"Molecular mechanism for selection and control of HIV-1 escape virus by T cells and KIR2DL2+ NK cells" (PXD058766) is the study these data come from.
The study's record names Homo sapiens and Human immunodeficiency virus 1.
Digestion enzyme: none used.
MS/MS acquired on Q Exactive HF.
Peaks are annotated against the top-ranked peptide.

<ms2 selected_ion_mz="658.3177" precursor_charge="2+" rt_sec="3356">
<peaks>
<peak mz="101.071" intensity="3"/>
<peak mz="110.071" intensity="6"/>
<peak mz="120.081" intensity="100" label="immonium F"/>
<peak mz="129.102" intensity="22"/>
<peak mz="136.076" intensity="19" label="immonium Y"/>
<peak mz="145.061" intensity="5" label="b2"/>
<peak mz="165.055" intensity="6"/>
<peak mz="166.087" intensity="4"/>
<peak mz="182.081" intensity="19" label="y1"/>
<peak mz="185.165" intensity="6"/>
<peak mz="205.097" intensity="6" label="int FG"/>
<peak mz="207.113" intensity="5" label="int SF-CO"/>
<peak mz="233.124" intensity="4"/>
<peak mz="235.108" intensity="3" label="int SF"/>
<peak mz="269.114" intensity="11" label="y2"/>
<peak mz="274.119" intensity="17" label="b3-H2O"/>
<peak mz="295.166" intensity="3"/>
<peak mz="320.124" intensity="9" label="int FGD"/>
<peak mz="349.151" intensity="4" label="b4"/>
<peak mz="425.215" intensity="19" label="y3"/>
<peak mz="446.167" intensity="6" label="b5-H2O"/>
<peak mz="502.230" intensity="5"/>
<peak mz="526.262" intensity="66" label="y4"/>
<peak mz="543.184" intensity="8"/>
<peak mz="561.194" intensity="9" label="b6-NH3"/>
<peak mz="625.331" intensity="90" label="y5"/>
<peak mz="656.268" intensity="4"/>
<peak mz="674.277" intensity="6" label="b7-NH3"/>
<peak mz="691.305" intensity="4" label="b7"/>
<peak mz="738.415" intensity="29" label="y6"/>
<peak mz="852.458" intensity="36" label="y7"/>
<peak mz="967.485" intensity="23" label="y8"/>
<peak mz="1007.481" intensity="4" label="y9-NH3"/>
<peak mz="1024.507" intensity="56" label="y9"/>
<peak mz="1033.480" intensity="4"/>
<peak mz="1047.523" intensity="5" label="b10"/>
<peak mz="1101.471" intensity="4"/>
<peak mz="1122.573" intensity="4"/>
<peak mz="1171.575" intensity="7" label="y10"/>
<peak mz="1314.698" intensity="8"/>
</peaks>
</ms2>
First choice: GSFGDNLVTRSY
P(correct): 0.99
Not ruled out: none found
Molecular formula: C57H86N16O20
Precursor mass error: +0.3 ppm
Cleavages seen: 10 of 11
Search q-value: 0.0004
Taxon: Homo sapiens
Residues the ladder does not order: G1-S2